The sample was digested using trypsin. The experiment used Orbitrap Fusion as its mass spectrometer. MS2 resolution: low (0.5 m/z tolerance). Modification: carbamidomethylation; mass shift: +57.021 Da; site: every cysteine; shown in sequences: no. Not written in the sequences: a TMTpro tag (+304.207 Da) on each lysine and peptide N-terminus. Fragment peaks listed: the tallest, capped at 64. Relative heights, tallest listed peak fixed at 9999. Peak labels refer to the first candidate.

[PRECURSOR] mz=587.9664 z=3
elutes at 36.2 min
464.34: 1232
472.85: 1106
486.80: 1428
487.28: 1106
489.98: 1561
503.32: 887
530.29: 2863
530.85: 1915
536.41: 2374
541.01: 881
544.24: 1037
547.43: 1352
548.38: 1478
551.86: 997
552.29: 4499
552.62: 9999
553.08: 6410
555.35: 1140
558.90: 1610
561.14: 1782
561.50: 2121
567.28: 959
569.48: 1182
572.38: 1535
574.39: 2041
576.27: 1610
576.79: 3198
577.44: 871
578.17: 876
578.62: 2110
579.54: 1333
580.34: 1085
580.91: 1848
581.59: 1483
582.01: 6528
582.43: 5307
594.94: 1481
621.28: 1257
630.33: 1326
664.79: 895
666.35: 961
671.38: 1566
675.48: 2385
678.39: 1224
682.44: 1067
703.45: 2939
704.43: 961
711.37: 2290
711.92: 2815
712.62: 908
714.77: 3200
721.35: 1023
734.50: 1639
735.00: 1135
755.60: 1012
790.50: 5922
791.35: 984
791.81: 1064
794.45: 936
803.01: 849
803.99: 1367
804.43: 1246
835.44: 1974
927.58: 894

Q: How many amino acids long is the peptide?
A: Residues: 12.

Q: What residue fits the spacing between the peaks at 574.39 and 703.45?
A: The two peaks differ by 129.06; this matches glutamate (E), residue mass 129.04.

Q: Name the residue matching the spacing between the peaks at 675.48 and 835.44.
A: That is a gap of 159.96, so it matches cysteine (C) with carbamidomethylation (residue mass 160.03).

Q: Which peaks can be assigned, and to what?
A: 582.01 [precursor-H2O^3], 790.50 [y7], 703.45 [y6], 530.29 [b6^2], 675.48 [b3], 574.39 [y5], 835.44 [b4], 594.94 [b7^2], 547.43 [b2], 630.33 [b8^2], 464.34 [y8^2], 791.35 [y7 isotope], 704.43 [y6 isotope], 794.45 [b11^2], 927.58 [y8], 503.32 [y4]

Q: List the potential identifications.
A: LEQCHSEASLQR [confident]

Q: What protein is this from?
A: Acrosin-binding protein (EGK_03281, A0A8J8Y1G7), residues 382 to 393.

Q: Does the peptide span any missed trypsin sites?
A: No, none.

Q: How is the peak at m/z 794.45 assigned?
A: The m/z 794.45 peak is b11^2, meaning the first 11 residues (LEQCHSEASLQ), charge 2+.

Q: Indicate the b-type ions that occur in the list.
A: b2, b3, b4, b6, b7, b8 and b11.